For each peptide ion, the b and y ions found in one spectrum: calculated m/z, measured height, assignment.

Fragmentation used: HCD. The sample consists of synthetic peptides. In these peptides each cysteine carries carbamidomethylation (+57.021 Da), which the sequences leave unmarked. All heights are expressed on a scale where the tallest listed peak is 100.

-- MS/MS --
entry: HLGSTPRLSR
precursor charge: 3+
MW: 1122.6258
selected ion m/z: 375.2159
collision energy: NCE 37
> m=873.490 i=3.3 "y8"
> m=628.389 i=6.0 "y5"
> m=493.791 i=99.7 "y9 2+"
> m=437.249 i=100.0 "y8 2+"
> m=408.738 i=7.2 "y7 2+"
> m=395.204 i=6.1 "b4"
> m=375.235 i=44.6 "y3"
> m=365.222 i=6.6 "y6 2+"
> m=314.698 i=32.9 "y5 2+"
> m=308.172 i=5.4 "b3"
> m=266.172 i=1.2 "y4 2+"
> m=262.151 i=19.8 "y2"
> m=251.150 i=54.1 "b2"
> m=175.119 i=66.7 "y1"

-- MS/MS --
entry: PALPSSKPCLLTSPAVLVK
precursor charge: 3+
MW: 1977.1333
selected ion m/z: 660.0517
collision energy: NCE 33
> m=1352.724 i=0.5 "b13"
> m=1297.755 i=24.5 "y12"
> m=1200.702 i=2.0 "y11"
> m=1040.671 i=3.6 "y10"
> m=941.048 i=2.9 "y18 2+"
> m=927.587 i=7.0 "y9"
> m=905.529 i=5.0 "y17 2+"
> m=848.987 i=34.6 "y16 2+"
> m=814.503 i=12.8 "y8"
> m=800.461 i=3.9 "y15 2+"
> m=760.911 i=2.4 "b15 2+"
> m=756.945 i=2.1 "y14 2+"
> m=713.456 i=9.8 "y7"
> m=681.393 i=0.7 "b7"
> m=676.866 i=2.6 "b13 2+"
> m=649.381 i=4.8 "y12 2+"
> m=626.424 i=12.1 "y6"
> m=529.371 i=0.5 "y5"
> m=526.284 i=0.4 "b10 2+"
> m=469.742 i=0.5 "b9 2+"
> m=458.334 i=2.0 "y4"
> m=379.234 i=0.6 "b4"
> m=359.265 i=8.8 "y3"
> m=313.715 i=0.7 "y6 2+"
> m=282.181 i=25.7 "b3"
> m=246.181 i=9.8 "y2"
> m=169.097 i=100.0 "b2"
> m=147.113 i=8.4 "y1"

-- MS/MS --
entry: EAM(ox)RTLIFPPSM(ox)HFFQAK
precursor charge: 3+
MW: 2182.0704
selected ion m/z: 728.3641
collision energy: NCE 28
> m=1205.577 i=24.4 "y10"
> m=1108.524 i=23.6 "y9"
> m=1011.472 i=9.4 "y8"
> m=978.508 i=71.8 "b8"
> m=831.439 i=37.9 "b7"
> m=777.404 i=4.3 "y6"
> m=718.355 i=17.1 "b6"
> m=676.826 i=8.8 "y11 2+"
> m=640.345 i=3.7 "y5"
> m=603.292 i=100.0 "y10 2+"
> m=554.766 i=3.7 "y9 2+"
> m=538.284 i=3.9 "b9 2+"
> m=493.277 i=2.4 "y4"
> m=489.758 i=4.5 "b8 2+"
> m=416.223 i=3.5 "b7 2+"
> m=359.681 i=4.0 "b6 2+"
> m=218.150 i=3.3 "y2"
> m=147.113 i=8.7 "y1"

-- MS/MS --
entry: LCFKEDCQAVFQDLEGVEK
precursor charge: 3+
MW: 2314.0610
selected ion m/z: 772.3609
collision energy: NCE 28
> m=1398.618 i=3.6 "b11"
> m=1251.550 i=16.0 "b10"
> m=1234.631 i=11.0 "y11"
> m=1163.594 i=29.2 "y10"
> m=1152.481 i=20.3 "b9"
> m=1101.496 i=4.0 "y18 2+"
> m=1081.444 i=4.8 "b8"
> m=1064.526 i=100.0 "y9"
> m=1021.480 i=10.6 "y17 2+"
> m=953.386 i=5.8 "b7"
> m=917.457 i=42.1 "y8"
> m=793.355 i=4.4 "b6"
> m=789.399 i=49.0 "y7"
> m=699.813 i=3.4 "b11 2+"
> m=678.328 i=4.2 "b5"
> m=674.372 i=17.4 "y6"
> m=626.278 i=11.5 "b10 2+"
> m=576.744 i=58.8 "b9 2+"
> m=561.288 i=12.5 "y5"
> m=541.226 i=42.6 "b8 2+"
> m=532.767 i=17.0 "y9 2+"
> m=477.196 i=2.7 "b7 2+"
> m=459.232 i=3.2 "y8 2+"
> m=432.245 i=25.0 "y4"
> m=421.190 i=6.4 "b3"
> m=276.155 i=8.0 "y2"
> m=274.122 i=33.6 "b2"
> m=147.113 i=13.0 "y1"